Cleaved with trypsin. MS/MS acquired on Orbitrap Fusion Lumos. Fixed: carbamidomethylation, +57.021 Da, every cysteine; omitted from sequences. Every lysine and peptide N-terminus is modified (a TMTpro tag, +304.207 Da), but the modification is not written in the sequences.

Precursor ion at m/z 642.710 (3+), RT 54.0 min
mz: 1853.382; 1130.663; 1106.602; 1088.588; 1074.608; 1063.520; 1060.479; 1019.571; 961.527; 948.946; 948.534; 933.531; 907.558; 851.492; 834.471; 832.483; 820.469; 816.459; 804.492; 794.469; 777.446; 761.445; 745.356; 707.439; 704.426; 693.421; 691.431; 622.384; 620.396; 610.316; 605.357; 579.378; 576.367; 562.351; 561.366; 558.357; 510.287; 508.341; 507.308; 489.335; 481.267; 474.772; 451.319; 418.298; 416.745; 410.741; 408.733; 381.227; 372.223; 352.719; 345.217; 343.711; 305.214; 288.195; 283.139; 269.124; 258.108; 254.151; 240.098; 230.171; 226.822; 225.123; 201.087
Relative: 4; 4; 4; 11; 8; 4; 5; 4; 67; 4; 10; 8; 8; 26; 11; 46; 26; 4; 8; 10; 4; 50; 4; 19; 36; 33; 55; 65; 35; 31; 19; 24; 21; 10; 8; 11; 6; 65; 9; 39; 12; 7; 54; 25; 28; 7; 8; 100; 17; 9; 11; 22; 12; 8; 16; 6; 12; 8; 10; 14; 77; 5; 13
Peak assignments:
m/z 451.319: y1 +K
m/z 579.378: y2 +Q
m/z 707.439: y3 +Q
m/z 907.558: y5 +SL
m/z 507.308: b2 +TT
m/z 620.396: b3 +I
m/z 691.431: b4 +A
m/z 820.469: b5 +E
m/z 948.534: b6 +Q
m/z 1019.571: b7 +A
m/z 1106.602: b8 +S
m/z 561.366: y2-H2O
m/z 562.351: y2-NH3
m/z 1088.588: b8-H2O
m/z 305.214: tag ion
Interpretation: TTIAEQASLQQK, 99%
Formula: C71[13C]14H146N18[15N]4O27; Calculated mass: 1925.1079 Da; Backbone bonds with an ion: 10 of 11; Measured neutral mass: 1925.108 Da; Residues whose order the peaks leave open: T1-T2
Another precursor seems to contribute: LASQGAELGTANGK (3+), giving b2 489.335, y2 508.341, b3 576.367, y3 622.384, y4 693.421, b4 704.426, b5 761.445, y5 794.469, b6 832.483, y6 851.492, b7 961.527, b8 1074.608